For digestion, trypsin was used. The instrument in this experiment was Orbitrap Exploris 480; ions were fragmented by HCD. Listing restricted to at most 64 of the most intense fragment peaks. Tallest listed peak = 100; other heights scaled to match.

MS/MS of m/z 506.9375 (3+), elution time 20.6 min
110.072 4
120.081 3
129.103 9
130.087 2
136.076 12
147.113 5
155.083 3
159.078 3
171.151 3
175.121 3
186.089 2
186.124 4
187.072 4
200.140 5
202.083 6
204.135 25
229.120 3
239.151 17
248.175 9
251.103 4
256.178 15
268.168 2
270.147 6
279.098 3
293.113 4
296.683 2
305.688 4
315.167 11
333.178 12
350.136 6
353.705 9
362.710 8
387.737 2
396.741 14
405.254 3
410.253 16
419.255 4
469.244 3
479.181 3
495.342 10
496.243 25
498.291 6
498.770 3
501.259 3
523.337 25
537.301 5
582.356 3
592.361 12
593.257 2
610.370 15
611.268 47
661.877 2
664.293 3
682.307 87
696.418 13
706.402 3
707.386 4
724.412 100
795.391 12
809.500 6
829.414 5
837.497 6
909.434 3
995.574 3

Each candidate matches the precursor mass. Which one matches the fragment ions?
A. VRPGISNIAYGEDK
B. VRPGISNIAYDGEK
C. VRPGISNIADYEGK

VRPGISNIADYEGK (C). Matching b and y ions: 14 for A, 15 for B and 17 for C.

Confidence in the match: confident, 99%
Ions assigned:
m/z 129.103: y1-H2O
m/z 130.087: y1-NH3
m/z 136.076: Y immonium
m/z 147.113: y1
m/z 155.083: PG internal
m/z 159.078: AD-CO internal
m/z 186.124: y2-H2O
m/z 187.072: AD internal
m/z 202.083: SN internal
m/z 204.135: y2
m/z 239.151: b2-NH3
m/z 251.103: DY-CO internal
m/z 256.178: b2
m/z 268.168: PGI internal
m/z 279.098: DY internal
m/z 293.113: YE internal
m/z 296.683: b6-H2O²⁺
m/z 305.688: b6²⁺
m/z 315.167: y3-H2O
m/z 333.178: y3
m/z 350.136: ADY internal
m/z 353.705: b7-H2O²⁺
m/z 362.710: b7²⁺
m/z 410.253: b4
m/z 419.255: b8²⁺
m/z 469.244: PGISN internal
m/z 479.181: ADYE internal
m/z 495.342: a5
m/z 496.243: y4
m/z 501.259: prec-NH3³⁺
m/z 523.337: b5
m/z 592.361: b6-H2O
m/z 593.257: y5-H2O
m/z 610.370: b6
m/z 611.268: y5
m/z 664.293: y6-H2O
m/z 682.307: y6
m/z 696.418: a7
m/z 706.402: b7-H2O
m/z 707.386: b7-NH3
m/z 724.412: b7
m/z 795.391: y7
m/z 809.500: a8
m/z 837.497: b8
m/z 909.434: y8